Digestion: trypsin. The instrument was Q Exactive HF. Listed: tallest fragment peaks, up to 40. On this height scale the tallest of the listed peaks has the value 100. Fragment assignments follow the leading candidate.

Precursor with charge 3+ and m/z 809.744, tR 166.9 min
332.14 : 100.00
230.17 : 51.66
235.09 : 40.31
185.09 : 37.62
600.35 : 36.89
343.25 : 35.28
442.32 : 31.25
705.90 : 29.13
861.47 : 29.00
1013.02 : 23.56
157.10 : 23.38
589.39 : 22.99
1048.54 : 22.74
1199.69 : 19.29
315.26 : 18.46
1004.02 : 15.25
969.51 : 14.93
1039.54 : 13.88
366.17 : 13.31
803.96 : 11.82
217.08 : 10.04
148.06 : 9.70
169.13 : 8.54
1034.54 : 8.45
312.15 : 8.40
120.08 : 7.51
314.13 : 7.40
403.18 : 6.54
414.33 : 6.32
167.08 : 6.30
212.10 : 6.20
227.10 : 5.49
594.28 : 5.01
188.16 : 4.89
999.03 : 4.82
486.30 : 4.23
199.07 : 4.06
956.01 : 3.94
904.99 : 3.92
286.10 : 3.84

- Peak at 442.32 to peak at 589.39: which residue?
  The two peaks differ by 147.07; this matches phenylalanine (F), residue mass 147.07.

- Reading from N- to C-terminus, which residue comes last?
  Glutamate, i.e. E.

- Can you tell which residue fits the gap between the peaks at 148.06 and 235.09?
  The gap comes to 87.03. The residue that fits is serine (S), residue mass 87.03.

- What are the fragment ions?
  y1 +E	148.06
y2 +S	235.09
y3 +P	332.14
y4 +A	403.18
b1 +(+229.16)-L	343.25
b2 +V	442.32
b3 +F	589.39
b6 2+ +PER	486.30
b8 +ID	1199.69
b8 2+	600.35
b10 2+ +PN	705.90
b12 2+ +PV	803.96
b13 2+ +D	861.47
b14 2+ +S	904.99
b15 2+ +E	969.51
b16 2+ +S	1013.02
b17 2+ +A	1048.54
y2-H2O	217.08
y3-H2O	314.13
b16-H2O 2+	1004.02
b17-H2O 2+	1039.54
a1	315.26
a2	414.33
PS-CO internal	157.10
PS-H2O internal	167.08
PS internal	185.09
PN internal	212.10
PE internal	227.10
PVD internal	312.15
Imm-F	120.08
intact tag	230.17

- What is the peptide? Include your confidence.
  (+229.16)-LVFPERIDPNPVDSESAPSE
Est. probability: 0.99

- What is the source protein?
  TIP41-like protein (Tiprl, A2VCX1, Rattus norvegicus), residues 252 to 271 (other genes whose proteins hold it: 1).

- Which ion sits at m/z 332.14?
  The peak at m/z 332.14 belongs to y3, i.e. the last 3 residues (PSE), charge 1+.

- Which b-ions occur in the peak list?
  b1, b2, b3, b6, b8, b10, b12, b13, b14, b15, b16 and b17.